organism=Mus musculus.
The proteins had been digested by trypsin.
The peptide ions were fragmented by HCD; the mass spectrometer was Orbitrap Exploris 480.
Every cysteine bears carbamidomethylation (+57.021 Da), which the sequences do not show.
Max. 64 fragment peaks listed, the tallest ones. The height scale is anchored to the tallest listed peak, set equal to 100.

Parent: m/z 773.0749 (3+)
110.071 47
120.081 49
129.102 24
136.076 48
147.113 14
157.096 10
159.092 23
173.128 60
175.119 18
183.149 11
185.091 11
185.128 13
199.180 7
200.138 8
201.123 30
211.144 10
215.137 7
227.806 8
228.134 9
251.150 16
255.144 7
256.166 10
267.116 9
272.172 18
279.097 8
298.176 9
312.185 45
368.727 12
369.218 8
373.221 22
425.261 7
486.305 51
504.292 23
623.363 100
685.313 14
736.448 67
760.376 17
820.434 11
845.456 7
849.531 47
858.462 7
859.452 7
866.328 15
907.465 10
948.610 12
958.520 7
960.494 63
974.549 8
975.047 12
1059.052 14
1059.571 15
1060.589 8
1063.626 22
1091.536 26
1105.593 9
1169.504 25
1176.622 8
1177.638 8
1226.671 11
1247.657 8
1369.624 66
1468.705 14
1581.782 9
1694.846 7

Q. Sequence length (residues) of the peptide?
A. 19 amino acid residues.

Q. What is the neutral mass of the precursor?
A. Result 2316.203 Da; calc: (m/z − 1.00728) × 3.

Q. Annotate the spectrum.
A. 110.071 -> H immonium, 120.081 -> F immonium, 136.076 -> Y immonium, 173.128 -> a2, 175.119 -> y1, 201.123 -> b2, 215.137 -> int(LT), 251.150 -> int(IH), 255.144 -> y2-NH3, 272.172 -> y2, 279.097 -> int(YD), 312.185 -> y5++, 368.727 -> y6++, 373.221 -> y3, 486.305 -> y4, 504.292 -> b4, 623.363 -> y5, 685.313 -> b11++, 736.448 -> y6, 849.531 -> y7, 907.465 -> y15++, 948.610 -> y8, 960.494 -> b8, 1059.052 -> y17++, 1063.626 -> y9, 1091.536 -> b9, 1369.624 -> b11, 1468.705 -> b12, 1581.782 -> b13, 1694.846 -> b14

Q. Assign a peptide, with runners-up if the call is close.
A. TVFRPPFDMYDVLIHLTPR
Posterior probability: 99%

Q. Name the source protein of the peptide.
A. Nucleolar protein 6 (Nol6, Q8R5K4), residues 1005 to 1023.

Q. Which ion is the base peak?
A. Assignment for m/z 623.363: y5, i.e. the last 5 residues (HLTPR), charge 1+.

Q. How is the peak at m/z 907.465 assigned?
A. The signal at m/z 907.465 is annotated y15++: the last 15 residues (PPFDMYDVLIHLTPR), charge 2+.

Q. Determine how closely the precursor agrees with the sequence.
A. Calculated m/z: 773.0769; error: -2.6 ppm.